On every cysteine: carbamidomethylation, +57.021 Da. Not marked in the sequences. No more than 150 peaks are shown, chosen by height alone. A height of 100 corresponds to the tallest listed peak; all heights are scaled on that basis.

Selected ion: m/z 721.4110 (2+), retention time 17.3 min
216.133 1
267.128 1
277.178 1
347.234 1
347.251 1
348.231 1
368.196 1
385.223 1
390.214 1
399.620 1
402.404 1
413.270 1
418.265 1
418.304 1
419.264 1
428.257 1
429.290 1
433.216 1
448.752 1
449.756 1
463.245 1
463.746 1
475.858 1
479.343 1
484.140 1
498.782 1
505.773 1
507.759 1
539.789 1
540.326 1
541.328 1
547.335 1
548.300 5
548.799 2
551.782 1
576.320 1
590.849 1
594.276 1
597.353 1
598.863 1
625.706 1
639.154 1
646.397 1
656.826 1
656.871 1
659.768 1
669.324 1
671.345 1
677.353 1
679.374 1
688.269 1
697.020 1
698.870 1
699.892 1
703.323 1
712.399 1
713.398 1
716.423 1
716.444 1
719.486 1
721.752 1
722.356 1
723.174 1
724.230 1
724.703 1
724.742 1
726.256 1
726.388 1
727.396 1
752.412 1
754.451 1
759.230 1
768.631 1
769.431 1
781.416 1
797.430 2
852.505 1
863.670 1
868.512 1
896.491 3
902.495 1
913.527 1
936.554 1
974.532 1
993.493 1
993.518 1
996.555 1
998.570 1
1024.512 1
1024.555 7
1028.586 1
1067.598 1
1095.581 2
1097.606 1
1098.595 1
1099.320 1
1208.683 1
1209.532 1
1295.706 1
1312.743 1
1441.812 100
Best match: RVVGQGEAVQAISK
Chance of being right: 0.90
Precursor error: +1.8 ppm; Backbone bonds with an ion: 9 of 13; Taxon: Brucella abortus; Order taken from the database: R1-Q5
Peaks accounted for:
m/z 216.133: y2-H2O
m/z 347.234: y3
m/z 390.214: b8-H2O++
m/z 418.265: y4
m/z 448.752: b9++
m/z 539.789: b11-NH3++
m/z 540.326: b5
m/z 541.328: b5 isotope
m/z 548.300: b11++
m/z 548.799: b11++ isotope
m/z 597.353: b6
m/z 712.399: precursor-H2O++
m/z 716.423: y7
m/z 726.388: b7
m/z 727.396: b7 isotope
m/z 769.431: a8
m/z 797.430: b8
m/z 896.491: b9
m/z 902.495: y9
m/z 996.555: a10
m/z 1024.555: b10
m/z 1067.598: a11
m/z 1095.581: b11
m/z 1208.683: b12
m/z 1295.706: b13
m/z 1441.812: precursor

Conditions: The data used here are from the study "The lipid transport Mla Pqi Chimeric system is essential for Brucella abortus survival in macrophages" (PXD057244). Sample species: Brucella abortus. Sample details: material: cell lysate; extract: Strep-tag affinity pull-down of MpcA (MagStrep XT beads). The protease used was trypsin. These spectra were measured on timsTOF Pro.